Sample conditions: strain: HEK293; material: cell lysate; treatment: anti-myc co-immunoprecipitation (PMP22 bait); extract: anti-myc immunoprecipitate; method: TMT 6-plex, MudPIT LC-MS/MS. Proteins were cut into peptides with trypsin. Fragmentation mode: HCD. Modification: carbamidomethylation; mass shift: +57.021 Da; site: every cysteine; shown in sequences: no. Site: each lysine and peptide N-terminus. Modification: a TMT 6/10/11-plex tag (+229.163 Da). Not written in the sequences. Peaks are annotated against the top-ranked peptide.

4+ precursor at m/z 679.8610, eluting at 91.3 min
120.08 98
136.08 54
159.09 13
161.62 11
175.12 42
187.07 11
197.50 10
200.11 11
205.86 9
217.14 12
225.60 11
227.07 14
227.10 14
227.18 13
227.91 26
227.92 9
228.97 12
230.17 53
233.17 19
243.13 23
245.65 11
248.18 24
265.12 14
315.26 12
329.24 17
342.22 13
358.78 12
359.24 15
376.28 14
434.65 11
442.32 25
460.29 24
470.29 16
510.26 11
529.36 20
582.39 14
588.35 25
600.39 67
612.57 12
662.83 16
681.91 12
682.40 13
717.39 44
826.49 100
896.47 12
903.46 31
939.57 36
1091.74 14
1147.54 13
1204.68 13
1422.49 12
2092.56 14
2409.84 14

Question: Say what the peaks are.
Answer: [(175.12, "y1"), (359.24, "y3"), (460.29, "y4"), (588.35, "y6"), (717.39, "y7"), (903.46, "y9"), (329.24, "b1"), (442.32, "b2"), (529.36, "b3"), (600.39, "b4"), (826.49, "b6"), (939.57, "b7"), (342.22, "y3-NH3"), (582.39, "b4-H2O"), (187.07, "internal GE"), (227.10, "internal PE"), (227.18, "internal LL"), (243.13, "internal EL"), (120.08, "imm(F)"), (230.17, "cleaved tag")]

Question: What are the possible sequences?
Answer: VLSAPELLEFLEDQGEEGATLAR (99%)

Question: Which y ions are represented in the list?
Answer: y1, y3, y4, y6, y7 and y9.

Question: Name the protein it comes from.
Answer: 1-phosphatidylinositol 4,5-bisphosphate phosphodiesterase delta-3 (PLCD3, Q8N3E9), residues 269 to 291.